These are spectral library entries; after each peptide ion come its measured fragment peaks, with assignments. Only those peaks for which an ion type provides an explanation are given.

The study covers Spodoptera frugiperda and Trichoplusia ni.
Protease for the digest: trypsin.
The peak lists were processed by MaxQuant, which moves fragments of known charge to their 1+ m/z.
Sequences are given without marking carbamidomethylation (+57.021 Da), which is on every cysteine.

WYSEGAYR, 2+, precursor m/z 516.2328
136.075 54 imm. Y
159.092 270 imm. W
175.118 68 y1
321.155 21 y2-NH3
322.155 267 a2
350.150 16 b2
409.224 65 y3
466.243 247 y4
577.275 20 y5-H2O
595.284 137 y5
682.316 999 y6
845.380 530 y7
Confidence: confident, 99%

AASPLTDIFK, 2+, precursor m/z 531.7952
120.081 20 imm. F
129.102 13 y1-H2O
130.086 15 y1-NH3
143.082 154 b2
147.113 22 y1
157.097 67 SP-CO internal
159.076 14 AS internal
183.149 69 PL-CO internal
185.092 77 SP internal
211.145 15 PL internal
230.114 76 b3
294.181 59 y2
407.267 54 y3
427.220 67 PLTD internal
487.274 17 y9-H2O++
522.291 50 y4
540.305 53 PLTDI internal
623.341 257 y5
736.425 280 y6
815.471 48 y7-H2O
833.478 999 y7
902.501 129 y8-H2O
920.509 330 y8
991.540 20 y9
Confidence: confident, 99%

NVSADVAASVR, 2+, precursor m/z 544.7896
175.119 93 y1
186.124 578 a2
187.108 50 VS internal
214.119 194 b2
357.177 58 ADVA internal
503.291 79 y5
602.364 158 y6
717.395 199 y7
788.437 172 y8
875.457 999 y9
Confidence: confident, 99%